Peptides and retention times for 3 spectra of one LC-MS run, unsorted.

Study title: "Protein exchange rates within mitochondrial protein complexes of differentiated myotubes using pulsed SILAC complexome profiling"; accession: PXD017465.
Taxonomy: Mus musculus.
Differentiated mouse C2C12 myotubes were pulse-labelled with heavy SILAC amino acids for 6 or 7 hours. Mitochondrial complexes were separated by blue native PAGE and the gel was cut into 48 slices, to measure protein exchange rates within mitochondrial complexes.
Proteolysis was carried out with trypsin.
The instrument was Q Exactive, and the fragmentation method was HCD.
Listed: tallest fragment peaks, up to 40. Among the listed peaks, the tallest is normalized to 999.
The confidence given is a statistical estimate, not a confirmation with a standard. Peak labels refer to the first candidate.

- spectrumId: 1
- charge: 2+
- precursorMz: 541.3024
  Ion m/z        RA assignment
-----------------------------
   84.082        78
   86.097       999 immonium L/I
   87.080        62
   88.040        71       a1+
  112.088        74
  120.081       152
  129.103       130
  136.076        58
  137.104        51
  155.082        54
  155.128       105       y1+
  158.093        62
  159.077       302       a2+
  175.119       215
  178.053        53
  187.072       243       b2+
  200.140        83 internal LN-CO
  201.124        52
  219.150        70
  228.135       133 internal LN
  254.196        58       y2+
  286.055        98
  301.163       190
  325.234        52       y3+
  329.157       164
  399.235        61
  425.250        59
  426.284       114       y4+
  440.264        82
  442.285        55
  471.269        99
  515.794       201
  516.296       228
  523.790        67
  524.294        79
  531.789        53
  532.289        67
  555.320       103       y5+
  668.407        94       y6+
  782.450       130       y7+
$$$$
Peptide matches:
1. DALNIETAVK(+8.01)	very strong
tR = 24.5 min

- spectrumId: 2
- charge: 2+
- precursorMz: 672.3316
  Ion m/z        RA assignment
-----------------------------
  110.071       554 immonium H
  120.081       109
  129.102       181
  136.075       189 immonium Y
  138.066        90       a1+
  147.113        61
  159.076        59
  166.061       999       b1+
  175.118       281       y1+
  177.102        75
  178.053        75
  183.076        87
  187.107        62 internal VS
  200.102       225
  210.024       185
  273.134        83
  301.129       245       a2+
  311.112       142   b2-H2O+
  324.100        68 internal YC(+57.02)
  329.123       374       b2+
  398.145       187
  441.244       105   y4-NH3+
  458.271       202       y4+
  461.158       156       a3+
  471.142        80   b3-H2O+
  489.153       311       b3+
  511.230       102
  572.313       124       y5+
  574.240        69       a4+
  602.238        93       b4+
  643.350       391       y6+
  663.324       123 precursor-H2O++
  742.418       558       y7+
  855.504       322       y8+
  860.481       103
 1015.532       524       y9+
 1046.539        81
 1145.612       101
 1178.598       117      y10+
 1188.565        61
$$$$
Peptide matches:
1. (+27.99)-HYC(+57.02)IVANPVSR	strong
tR = 24.1 min

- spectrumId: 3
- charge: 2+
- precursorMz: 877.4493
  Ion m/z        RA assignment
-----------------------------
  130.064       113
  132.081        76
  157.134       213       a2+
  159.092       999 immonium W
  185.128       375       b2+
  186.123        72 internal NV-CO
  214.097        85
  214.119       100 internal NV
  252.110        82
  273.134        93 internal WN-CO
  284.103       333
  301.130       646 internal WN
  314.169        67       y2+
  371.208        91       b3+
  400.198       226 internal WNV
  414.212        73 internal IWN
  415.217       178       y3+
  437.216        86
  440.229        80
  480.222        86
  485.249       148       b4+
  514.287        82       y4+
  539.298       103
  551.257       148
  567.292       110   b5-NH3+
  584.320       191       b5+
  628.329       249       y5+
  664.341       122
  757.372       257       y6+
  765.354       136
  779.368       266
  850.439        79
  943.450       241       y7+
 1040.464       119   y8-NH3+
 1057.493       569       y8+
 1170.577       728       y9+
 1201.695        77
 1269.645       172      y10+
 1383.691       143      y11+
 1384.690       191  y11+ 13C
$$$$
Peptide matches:
1. AIWNVINWENVTER(+10.01)	very strong
tR = 34.3 min